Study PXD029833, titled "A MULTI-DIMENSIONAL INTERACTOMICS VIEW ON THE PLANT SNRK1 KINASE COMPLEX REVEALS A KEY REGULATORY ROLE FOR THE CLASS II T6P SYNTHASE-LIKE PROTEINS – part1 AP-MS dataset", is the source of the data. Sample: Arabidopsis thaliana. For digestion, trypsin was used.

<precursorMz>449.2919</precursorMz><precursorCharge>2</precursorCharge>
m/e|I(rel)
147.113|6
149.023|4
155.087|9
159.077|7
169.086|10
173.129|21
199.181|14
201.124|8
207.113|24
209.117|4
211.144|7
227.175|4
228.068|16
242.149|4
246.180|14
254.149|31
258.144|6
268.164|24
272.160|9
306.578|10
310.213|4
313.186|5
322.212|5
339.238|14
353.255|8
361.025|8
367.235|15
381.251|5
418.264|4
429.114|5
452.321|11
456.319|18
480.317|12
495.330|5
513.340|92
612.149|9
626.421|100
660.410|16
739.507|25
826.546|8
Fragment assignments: 147.113: y1+, 246.180: y2+, 456.319: y4+, 513.340: y5+, 626.421: y6+, 739.507: y7+, 826.546: y8+, 159.077: b2+, 272.160: b3+, 254.149: b3-H2O+, 367.235: b4-H2O+, 173.129: int. SI-CO, 199.181: int. II-CO, 201.124: int. SI, 211.144: int. PL, 227.175: int. II, 268.164: int. IGP, 310.213: int. PLV, 381.251: int. IIGP
Potential peptides:
  ASIIGPLVK: 99%
Monoisotopic mass: 896.5695 Da
Error: -0.3 ppm
Backbone bonds with an ion: 7 of 8
Observed mass: 896.569 Da
Stretches of unproven order: P6-L7